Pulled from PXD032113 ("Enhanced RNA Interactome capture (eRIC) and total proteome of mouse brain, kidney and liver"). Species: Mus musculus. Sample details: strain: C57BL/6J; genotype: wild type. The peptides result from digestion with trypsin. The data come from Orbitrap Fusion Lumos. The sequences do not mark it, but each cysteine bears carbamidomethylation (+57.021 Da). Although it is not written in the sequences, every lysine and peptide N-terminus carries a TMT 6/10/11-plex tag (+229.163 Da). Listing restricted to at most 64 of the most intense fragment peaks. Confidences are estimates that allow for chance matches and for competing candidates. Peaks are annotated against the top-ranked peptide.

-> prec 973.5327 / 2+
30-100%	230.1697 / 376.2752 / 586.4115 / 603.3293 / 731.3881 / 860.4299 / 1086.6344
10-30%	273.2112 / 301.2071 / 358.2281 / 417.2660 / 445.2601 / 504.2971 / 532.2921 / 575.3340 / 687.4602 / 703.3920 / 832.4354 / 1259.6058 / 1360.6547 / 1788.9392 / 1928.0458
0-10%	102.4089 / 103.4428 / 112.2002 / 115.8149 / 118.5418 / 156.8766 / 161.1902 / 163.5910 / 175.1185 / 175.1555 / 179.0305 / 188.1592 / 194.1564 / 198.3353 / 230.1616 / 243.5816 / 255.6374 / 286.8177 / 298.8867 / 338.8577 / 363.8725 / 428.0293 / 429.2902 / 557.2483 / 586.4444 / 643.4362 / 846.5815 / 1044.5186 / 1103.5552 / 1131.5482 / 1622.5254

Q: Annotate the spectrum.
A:
- 376.2752: y1
- 586.4115: y3
- 687.4602: y4
- 1086.6344: y8
- 301.2071: b1
- 358.2281: b2
- 445.2601: b3
- 532.2921: b4
- 603.3293: b5
- 731.3881: b6
- 860.4299: b7
- 1044.5186: b9
- 1131.5482: b10
- 1259.6058: b11
- 1360.6547: b12
- 273.2112: a1
- 417.2660: a3
- 504.2971: a4
- 575.3340: a5
- 703.3920: a6
- 832.4354: a7
- 1103.5552: a10
- 230.1697: whole tag

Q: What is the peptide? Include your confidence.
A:
#1 AGSSAQEPSSQTPLK	99%

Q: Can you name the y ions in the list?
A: y1, y3, y4 and y8.

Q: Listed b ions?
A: b1, b2, b3, b4, b5, b6, b7, b9, b10, b11 and b12.

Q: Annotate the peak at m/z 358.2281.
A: m/z 358.2281 is labelled b2, which refers to the first 2 residues (AG), charge 1+.